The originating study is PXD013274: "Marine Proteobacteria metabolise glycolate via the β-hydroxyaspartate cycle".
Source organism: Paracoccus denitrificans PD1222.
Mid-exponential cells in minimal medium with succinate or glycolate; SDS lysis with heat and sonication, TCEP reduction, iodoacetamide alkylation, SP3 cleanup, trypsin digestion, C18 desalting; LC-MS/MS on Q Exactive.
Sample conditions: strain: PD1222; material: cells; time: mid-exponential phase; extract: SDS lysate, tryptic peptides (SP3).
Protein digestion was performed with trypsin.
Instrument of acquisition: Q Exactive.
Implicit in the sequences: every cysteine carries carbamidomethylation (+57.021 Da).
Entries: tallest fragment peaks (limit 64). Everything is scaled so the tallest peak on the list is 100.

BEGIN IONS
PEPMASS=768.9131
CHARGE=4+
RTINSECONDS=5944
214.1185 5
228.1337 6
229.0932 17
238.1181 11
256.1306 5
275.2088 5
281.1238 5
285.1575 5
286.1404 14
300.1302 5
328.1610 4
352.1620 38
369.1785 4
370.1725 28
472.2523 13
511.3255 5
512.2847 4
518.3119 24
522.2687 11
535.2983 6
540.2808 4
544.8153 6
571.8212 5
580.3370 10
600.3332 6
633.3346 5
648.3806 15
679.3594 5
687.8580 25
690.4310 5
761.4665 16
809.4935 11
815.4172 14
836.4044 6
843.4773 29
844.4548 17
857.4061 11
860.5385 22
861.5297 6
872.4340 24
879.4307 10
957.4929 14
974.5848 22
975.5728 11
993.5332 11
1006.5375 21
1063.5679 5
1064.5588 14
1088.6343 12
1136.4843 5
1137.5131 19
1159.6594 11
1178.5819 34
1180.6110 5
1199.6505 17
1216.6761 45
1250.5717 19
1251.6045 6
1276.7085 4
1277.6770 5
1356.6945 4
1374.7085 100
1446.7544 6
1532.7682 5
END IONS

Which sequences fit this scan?
- GLGGLHLLVNNAGIGGPSAPVGDYPLDGWKK, probability 0.99

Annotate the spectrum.
1374.7085 y12, 1216.6761 b13, 1178.5819 y10, 843.4773 y7, 687.8580 y12++, 518.3119 y4, 872.4340 y17++, 860.5385 b9, 974.5848 b10, 1006.5375 y8, 229.0932 int. NN, 1199.6505 b13-NH3, 761.4665 b8, 648.3806 b7, 815.4172 y15++, 957.4929 y19++, 286.1404 int. LDG, 1088.6343 b11, 1159.6594 b12, 238.1181 int. PSA-H2O, 580.3370 b12++, 600.3332 b13-NH3++, 228.1337 b3, 544.8153 b11++, 535.2983 b6, 1532.7682 y14, 300.1302 int. NNA, 633.3346 y5, 571.8212 b12-NH3++, 285.1575 b4, 256.1306 int. PSA, 275.2088 y2, 1277.6770 y11, 214.1185 int. VN, 369.1785 int. PVGD, 1356.6945 y12-H2O, 328.1610 int. VNN

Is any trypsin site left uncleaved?
1 in total, after K30.

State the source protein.
Short-chain dehydrogenase/reductase SDR (Pden_2377, A1B4M3), residues 80 to 110.